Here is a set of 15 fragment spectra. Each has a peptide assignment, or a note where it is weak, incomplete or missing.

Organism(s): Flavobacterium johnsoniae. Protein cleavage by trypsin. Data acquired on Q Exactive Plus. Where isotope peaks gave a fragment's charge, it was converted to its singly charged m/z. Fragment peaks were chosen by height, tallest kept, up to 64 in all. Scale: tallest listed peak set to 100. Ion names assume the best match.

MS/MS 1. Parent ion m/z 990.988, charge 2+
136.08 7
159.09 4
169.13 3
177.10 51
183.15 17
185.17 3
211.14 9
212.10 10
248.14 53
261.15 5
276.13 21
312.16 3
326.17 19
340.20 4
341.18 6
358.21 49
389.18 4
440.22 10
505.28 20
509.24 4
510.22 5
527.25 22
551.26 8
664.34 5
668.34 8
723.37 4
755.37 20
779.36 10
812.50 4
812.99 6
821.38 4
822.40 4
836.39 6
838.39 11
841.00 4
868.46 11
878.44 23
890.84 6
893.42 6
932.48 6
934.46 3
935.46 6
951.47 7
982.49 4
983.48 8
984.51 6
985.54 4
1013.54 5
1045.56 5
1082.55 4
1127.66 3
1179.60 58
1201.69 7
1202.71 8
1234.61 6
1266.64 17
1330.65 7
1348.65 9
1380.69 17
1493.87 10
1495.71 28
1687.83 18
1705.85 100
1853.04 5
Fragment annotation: {"136.08": "immonium Y", "177.10": "a1", "183.15": "internal PL-CO", "211.14": "internal PL", "212.10": "internal PN", "248.14": "a2", "261.15": "y2", "276.13": "b2", "312.16": "internal PVD", "326.17": "internal PLD", "340.20": "y3-H2O", "341.18": "y3-NH3", "358.21": "y3", "440.22": "internal PLDN", "505.28": "y4", "527.25": "internal PLDNS", "668.34": "y5", "755.37": "y6", "868.46": "y7", "983.48": "y8", "1082.55": "y9", "1179.60": "y10", "1266.64": "y11", "1380.69": "y12", "1495.71": "y13", "1687.83": "y15-H2O", "1705.85": "y15"}
Putative IDs:
1) [+57.0215]-FAPLDNSPVDISYFPNK (likely)

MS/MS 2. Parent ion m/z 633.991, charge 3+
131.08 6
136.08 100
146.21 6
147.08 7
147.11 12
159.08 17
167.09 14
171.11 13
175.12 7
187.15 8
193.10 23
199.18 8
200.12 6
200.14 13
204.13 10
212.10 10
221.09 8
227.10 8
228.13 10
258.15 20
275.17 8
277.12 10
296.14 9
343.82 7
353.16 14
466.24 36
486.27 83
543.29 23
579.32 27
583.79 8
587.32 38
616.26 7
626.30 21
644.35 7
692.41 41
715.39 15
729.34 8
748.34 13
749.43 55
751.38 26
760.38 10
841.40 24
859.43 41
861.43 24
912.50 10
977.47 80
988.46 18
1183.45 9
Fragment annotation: {"131.08": "a2", "136.08": "immonium Y", "147.11": "y1", "159.08": "b2", "171.11": "internal IG", "193.10": "internal GY-CO", "212.10": "internal PN", "221.09": "internal GY", "258.15": "y2-NH3", "275.17": "y2", "353.16": "b3", "466.24": "b4", "486.27": "y4", "579.32": "b5", "587.32": "y5", "692.41": "b6", "749.43": "b7", "859.43": "y8", "912.50": "b8", "988.46": "y9"}
Putative IDs:
1) ASH[+57.0215]ILIGYEGSQTPNQK (possible)
2) [+57.0215]-ASHILIGYEGSQTPNQK (unlikely)

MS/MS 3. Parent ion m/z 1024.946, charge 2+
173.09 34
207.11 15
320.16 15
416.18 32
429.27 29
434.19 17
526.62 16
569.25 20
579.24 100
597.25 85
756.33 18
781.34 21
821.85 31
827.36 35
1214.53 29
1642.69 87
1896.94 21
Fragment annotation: {"173.09": "b2", "320.16": "b3", "756.33": "y5", "821.85": "y14^2", "827.36": "y6", "1214.53": "y10", "1642.69": "y14"}
Putative IDs:
1) TAFSPSDETQSAAFDD[+57.0215]FR (unlikely)
2) TAFSPSDETQSAAFD[+57.0215]DFR (unlikely)

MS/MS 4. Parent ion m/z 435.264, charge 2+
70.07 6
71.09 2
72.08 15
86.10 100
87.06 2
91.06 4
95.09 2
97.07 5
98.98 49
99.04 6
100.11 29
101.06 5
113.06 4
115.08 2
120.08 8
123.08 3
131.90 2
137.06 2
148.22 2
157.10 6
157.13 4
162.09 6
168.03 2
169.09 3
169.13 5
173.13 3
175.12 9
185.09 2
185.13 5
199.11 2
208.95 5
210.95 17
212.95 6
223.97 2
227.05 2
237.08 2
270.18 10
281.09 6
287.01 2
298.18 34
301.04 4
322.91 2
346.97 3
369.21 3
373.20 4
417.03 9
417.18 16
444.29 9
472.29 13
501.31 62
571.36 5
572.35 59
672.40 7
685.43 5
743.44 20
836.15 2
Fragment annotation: {"72.08": "immonium V", "86.10": "immonium L/I", "157.10": "a2", "157.13": "internal LA-CO", "175.12": "y1", "185.09": "b2", "185.13": "internal LA", "270.18": "a3", "298.18": "b3", "369.21": "b4", "444.29": "y4", "501.31": "y5", "572.35": "y6", "685.43": "y7"}
Putative IDs:
1) [+27.9949]-GVLAGGVLR (probable)

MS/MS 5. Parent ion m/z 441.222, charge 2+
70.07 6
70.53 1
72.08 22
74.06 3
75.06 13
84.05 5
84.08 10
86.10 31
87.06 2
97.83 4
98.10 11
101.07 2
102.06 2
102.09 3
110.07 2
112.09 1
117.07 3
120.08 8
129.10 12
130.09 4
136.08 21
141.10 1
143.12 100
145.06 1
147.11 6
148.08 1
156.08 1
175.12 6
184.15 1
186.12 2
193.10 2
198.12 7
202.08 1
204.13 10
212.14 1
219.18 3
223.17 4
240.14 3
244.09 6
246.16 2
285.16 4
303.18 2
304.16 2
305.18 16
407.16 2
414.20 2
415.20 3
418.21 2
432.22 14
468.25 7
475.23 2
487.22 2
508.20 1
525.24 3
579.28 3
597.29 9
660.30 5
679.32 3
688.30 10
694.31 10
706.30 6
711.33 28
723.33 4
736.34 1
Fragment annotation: {"74.06": "immonium T", "84.05": "immonium E-H2O", "84.08": "immonium K-NH3", "86.10": "immonium L/I", "87.06": "immonium N", "102.06": "immonium E", "129.10": "y1-H2O", "130.09": "y1-NH3", "136.08": "immonium Y", "143.12": "a1", "147.11": "y1", "186.12": "y2-H2O", "204.13": "y2", "244.09": "internal NE", "285.16": "b2", "305.18": "y3", "407.16": "internal NEY", "414.20": "b3", "432.22": "prec-H2O^2", "468.25": "y4", "508.20": "internal NEYT", "579.28": "y5-H2O", "597.29": "y5", "660.30": "b5-H2O", "694.31": "y6-NH3", "711.33": "y6"}
Putative IDs:
1) [+57.0215]-INEYTGK (probable)

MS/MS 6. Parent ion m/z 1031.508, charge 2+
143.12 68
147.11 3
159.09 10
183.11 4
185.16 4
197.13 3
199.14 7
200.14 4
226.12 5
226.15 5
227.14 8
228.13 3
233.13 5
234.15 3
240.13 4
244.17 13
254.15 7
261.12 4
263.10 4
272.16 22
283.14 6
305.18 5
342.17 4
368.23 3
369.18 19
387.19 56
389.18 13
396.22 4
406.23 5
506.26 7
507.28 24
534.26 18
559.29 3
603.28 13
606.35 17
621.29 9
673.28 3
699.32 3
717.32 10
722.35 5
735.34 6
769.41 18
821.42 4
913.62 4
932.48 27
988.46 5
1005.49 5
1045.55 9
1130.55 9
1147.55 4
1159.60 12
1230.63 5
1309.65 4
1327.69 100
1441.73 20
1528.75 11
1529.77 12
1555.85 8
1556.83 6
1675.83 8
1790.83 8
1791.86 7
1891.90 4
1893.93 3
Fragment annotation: {"143.12": "a1", "147.11": "y1", "200.14": "internal NI-CO", "228.13": "internal NI", "234.15": "y2", "244.17": "a2", "254.15": "b2-H2O", "263.10": "internal DF", "272.16": "b2", "283.14": "internal NPA", "305.18": "y3", "369.18": "b3-H2O", "387.19": "b3", "396.22": "internal PANI", "406.23": "y4", "506.26": "a4", "507.28": "y5", "534.26": "b4", "559.29": "internal PANIY", "603.28": "b5-H2O", "606.35": "y6", "621.29": "b5", "717.32": "b6-H2O", "722.35": "internal PANIYY", "735.34": "b6", "769.41": "y7", "932.48": "y8", "1045.55": "y9", "1130.55": "b10", "1159.60": "y10", "1230.63": "y11", "1327.69": "y12", "1441.73": "y13", "1528.75": "y14", "1529.77": "y14 iso1", "1675.83": "y15", "1891.90": "y17"}
Putative IDs:
1) [+57.0215]-ITDFSNPANIYYVTTASK (probable)

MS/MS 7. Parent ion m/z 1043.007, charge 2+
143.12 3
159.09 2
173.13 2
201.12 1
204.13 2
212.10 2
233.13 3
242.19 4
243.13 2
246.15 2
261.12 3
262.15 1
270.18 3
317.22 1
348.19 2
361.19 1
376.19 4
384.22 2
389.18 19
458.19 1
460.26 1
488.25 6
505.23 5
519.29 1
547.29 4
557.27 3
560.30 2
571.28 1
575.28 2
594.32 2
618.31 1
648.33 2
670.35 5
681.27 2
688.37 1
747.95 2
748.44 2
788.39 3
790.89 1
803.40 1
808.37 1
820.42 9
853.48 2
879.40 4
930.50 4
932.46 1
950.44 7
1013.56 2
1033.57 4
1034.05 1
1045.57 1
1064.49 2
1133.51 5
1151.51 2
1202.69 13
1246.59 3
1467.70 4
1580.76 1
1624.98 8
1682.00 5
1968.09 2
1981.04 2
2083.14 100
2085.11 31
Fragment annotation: {"204.13": "y2", "317.22": "y3", "348.19": "a3", "376.19": "b3", "505.23": "b4", "594.32": "y5", "618.31": "b5", "790.89": "y14^2", "1467.70": "y13", "1580.76": "y14"}
Putative IDs:
1) [+27.9949]-SFIEISDDKEDAINYLGK (unlikely)

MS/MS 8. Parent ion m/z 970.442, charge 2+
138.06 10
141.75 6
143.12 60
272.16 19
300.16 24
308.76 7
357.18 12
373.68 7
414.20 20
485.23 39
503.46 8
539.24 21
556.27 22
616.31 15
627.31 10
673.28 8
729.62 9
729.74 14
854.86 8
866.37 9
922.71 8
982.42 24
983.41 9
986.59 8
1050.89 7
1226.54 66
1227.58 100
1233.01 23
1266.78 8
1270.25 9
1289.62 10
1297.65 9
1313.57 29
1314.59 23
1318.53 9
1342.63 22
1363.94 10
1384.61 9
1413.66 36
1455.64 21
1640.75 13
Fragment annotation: {"143.12": "a1", "272.16": "a2", "300.16": "b2", "357.18": "b3", "414.20": "b4", "485.23": "b5", "556.27": "b6", "627.31": "b7", "982.42": "y10", "1226.54": "y12", "1313.57": "y13", "1384.61": "y14", "1455.64": "y15", "1640.75": "y18"}
Putative IDs:
1) [+57.0215]-LEGGAAASPFGSGFGDNNSK (unlikely)
2) LE[+57.0215]GGAAASPFGSGFGDNNSK (unlikely)

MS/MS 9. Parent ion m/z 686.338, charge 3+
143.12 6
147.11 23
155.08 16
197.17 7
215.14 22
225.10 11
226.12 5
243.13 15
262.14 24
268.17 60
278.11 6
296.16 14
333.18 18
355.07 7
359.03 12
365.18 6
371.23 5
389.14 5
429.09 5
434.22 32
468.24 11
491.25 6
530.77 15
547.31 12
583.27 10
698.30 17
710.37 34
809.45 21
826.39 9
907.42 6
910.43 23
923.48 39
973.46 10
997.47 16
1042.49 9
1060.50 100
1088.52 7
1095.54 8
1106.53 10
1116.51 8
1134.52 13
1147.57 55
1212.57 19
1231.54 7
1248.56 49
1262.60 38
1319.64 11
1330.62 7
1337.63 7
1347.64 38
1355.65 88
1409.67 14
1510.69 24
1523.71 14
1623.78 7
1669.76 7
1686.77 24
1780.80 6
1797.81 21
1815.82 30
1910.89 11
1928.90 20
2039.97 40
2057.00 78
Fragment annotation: none
Putative IDs: unknown

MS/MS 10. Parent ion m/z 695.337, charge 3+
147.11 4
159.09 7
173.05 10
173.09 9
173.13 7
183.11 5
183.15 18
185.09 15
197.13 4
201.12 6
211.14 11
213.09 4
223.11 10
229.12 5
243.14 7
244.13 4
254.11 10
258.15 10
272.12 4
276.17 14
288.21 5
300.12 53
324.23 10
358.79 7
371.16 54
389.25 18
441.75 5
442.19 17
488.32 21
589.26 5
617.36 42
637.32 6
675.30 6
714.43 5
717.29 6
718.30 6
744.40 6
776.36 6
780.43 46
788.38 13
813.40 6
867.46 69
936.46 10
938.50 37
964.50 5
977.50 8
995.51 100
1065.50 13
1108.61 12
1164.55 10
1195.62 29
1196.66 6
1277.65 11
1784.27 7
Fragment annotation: {"173.05": "internal GD", "173.09": "internal TA", "173.13": "internal SL-CO", "183.11": "internal SL-H2O", "185.09": "b2", "201.12": "internal SL", "229.12": "internal EV", "258.15": "internal SLG", "272.12": "a3", "276.17": "y2", "300.12": "b3", "371.16": "b4", "389.25": "y3", "442.19": "b5", "488.32": "y4", "617.36": "y5", "717.29": "b7", "780.43": "y6", "813.40": "y15-NH3^2", "867.46": "y7", "938.50": "y8", "977.50": "y9-H2O", "995.51": "y9", "1108.61": "y10", "1195.62": "y11"}
Putative IDs:
1) [+27.9949]-VGDAAQM[+15.9949]TASLGASYEVLTR (probable)

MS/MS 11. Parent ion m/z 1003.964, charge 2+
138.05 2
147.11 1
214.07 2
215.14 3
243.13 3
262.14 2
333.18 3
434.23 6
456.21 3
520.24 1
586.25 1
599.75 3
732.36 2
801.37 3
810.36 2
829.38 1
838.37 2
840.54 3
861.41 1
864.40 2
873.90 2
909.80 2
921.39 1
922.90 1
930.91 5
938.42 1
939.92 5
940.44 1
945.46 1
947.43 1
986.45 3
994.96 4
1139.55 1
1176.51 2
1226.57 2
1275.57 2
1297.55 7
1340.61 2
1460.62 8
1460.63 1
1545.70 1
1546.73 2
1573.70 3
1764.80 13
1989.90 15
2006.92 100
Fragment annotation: {"147.11": "y1", "215.14": "a2", "243.13": "b2", "838.37": "y8", "873.90": "y19-H2O^2", "938.42": "y20-H2O^2", "947.43": "y20^2", "994.96": "prec-H2O^2", "1226.57": "b14", "1545.70": "b17", "1764.80": "y19", "2006.92": "prec"}
Putative IDs:
1) LEGGAAPASPFGNGFGN[+0.9840]NNSK (possible)
2) LEGGAAPASPFGNGFGNN[+0.9840]NSK (unlikely)
3) LEGGAAPASPFGNGFGNNN[+0.9840]SK (unlikely)

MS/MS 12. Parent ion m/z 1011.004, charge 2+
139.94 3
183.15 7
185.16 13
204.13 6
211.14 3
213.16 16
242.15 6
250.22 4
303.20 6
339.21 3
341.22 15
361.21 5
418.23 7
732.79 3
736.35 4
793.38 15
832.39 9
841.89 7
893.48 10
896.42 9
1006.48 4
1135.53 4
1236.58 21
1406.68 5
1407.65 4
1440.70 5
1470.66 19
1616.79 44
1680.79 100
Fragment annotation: none
Putative IDs: unassigned

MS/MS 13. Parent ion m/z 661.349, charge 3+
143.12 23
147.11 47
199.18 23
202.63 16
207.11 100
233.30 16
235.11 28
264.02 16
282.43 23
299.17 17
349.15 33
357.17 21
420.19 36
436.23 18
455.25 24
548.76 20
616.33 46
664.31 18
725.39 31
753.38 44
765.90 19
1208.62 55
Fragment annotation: {"147.11": "y1", "207.11": "a2", "235.11": "b2", "299.17": "internal NAI", "349.15": "b3", "357.17": "internal LQD", "420.19": "b4", "616.33": "y5", "725.39": "y12^2", "753.38": "y6", "1208.62": "y10"}
Putative IDs:
1) SFNAILQDIQVHPVTD[+57.0215]K (likely)

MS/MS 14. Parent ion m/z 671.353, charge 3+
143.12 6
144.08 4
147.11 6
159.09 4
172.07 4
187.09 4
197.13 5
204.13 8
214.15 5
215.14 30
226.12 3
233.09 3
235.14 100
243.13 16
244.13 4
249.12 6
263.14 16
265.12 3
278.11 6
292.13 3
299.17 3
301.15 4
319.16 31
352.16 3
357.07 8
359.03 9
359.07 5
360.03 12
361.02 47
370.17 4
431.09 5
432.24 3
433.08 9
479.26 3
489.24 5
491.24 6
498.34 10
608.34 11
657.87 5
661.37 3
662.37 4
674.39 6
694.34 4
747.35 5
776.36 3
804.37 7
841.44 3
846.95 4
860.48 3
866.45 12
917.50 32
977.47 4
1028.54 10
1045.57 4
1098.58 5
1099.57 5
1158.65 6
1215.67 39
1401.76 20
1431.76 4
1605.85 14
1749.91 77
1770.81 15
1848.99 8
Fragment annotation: {"147.11": "y1", "226.12": "internal VGS-H2O", "235.14": "a2", "244.13": "internal VGS", "263.14": "b2", "292.13": "internal SGF", "299.17": "internal GLQ", "301.15": "y2-H2O", "319.16": "y2", "432.24": "y3", "608.34": "y11^2", "657.87": "y12^2", "674.39": "y5", "846.95": "y16^2", "860.48": "y7", "866.45": "y17-H2O^2", "917.50": "y8", "1028.54": "y9-NH3", "1045.57": "y9", "1158.65": "y10", "1215.67": "y11", "1401.76": "y13", "1605.85": "y15", "1749.91": "y17", "1848.99": "y18"}
Putative IDs:
1) YVGSGFSVGLQGSVNKID[+57.0215]K (likely)

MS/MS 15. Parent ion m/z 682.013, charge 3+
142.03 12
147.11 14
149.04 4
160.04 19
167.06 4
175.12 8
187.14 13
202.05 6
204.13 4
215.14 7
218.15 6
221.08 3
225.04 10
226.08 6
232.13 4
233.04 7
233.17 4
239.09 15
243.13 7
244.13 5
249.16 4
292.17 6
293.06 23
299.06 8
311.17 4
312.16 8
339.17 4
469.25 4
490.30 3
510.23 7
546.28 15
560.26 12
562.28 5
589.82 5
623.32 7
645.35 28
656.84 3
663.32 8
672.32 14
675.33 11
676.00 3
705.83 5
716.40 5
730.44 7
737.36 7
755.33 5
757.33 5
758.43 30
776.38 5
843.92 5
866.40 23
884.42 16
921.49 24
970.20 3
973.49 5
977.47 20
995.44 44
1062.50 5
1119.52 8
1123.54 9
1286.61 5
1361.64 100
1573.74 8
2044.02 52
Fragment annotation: {"175.12": "y1", "312.16": "y5^2", "510.23": "y4", "546.28": "b4", "562.28": "y9^2", "589.82": "b9^2", "623.32": "y5", "645.35": "b5", "676.00": "prec-H2O^3", "737.36": "y6", "758.43": "b6", "776.38": "y13-H2O^2", "866.40": "y7", "921.49": "b7", "995.44": "y8", "1123.54": "y9", "1286.61": "y10", "2044.02": "prec"}
Putative IDs:
1) [+57.0215]-RFNAVIYKEENLYGDR (possible)